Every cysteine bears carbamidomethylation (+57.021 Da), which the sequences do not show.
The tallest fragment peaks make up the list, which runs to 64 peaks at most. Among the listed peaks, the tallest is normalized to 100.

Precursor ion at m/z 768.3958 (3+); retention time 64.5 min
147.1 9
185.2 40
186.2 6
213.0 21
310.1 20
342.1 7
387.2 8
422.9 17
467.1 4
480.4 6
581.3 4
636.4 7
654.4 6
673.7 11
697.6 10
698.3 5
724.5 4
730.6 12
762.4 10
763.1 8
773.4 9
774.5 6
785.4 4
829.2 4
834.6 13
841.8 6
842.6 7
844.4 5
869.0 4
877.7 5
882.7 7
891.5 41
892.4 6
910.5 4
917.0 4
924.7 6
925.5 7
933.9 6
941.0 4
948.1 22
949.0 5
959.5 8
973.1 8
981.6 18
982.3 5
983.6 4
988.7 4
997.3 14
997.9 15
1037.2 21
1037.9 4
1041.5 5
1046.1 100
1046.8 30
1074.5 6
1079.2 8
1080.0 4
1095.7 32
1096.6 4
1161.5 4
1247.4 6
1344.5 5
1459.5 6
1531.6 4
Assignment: LVEIIRGEMTSDDAHNLVYK (99%)
Precursor error: +1.2 ppm | Backbone bonds with an ion: 16 of 19 | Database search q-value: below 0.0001 | Source protein: 3-hydroxybutyryl-CoA dehydrogenase (HMPREF0389_00746, D6GPX3) | Protein positions: 147-166 | Taxon: Filifactor alocis | Order not fixed by the main ion series: I4-R6, G7-E8
Fragment ions:
147.1 9 y1
185.2 40 a2
186.2 6 unknown
213.0 21 b2
310.1 20 y2
342.1 7 b3
387.2 8 y6 2+
422.9 17 y7 2+
467.1 4 unknown
480.4 6 y8 2+
581.3 4 y10 2+
636.4 7 y5
654.4 6 unknown
673.7 11 unknown
697.6 10 y12 2+
698.3 5 unknown
724.5 4 b6
730.6 12 b13 2+
762.4 10 unknown
763.1 8 unknown
773.4 9 y6
774.5 6 y6 iso1
785.4 4 unknown
829.2 4 unknown
834.6 13 b15 2+
841.8 6 unknown
842.6 7 unknown
844.4 5 y7
869.0 4 unknown
877.7 5 unknown
882.7 7 unknown
891.5 41 b16 2+
892.4 6 unknown
910.5 4 b8
917.0 4 unknown
924.7 6 unknown
925.5 7 unknown
933.9 6 unknown
941.0 4 unknown
948.1 22 b17 2+
949.0 5 unknown
959.5 8 y8
973.1 8 unknown
981.6 18 y17 2+
982.3 5 unknown
983.6 4 unknown
988.7 4 unknown
997.3 14 unknown
997.9 15 b18 2+
1037.2 21 y18-H2O 2+
1037.9 4 unknown
1041.5 5 b9
1046.1 100 y18 2+
1046.8 30 unknown
1074.5 6 y9
1079.2 8 b19 2+
1080.0 4 unknown
1095.7 32 y19 2+
1096.6 4 unknown
1161.5 4 y10
1247.4 6 unknown
1344.5 5 b12
1459.5 6 b13
1531.6 4 unknown

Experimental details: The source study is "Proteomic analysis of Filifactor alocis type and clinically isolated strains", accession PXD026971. The sample was prepared from Filifactor alocis. Experimental condition: material: cells; medium: fastidious anaerobe agar; time: 3 days; extract: tryptic digest (PreOmics iST). Digestion enzyme: trypsin. The instrument was Orbitrap Fusion, and the fragmentation method was HCD. MS2 resolution: low (0.5 m/z tolerance).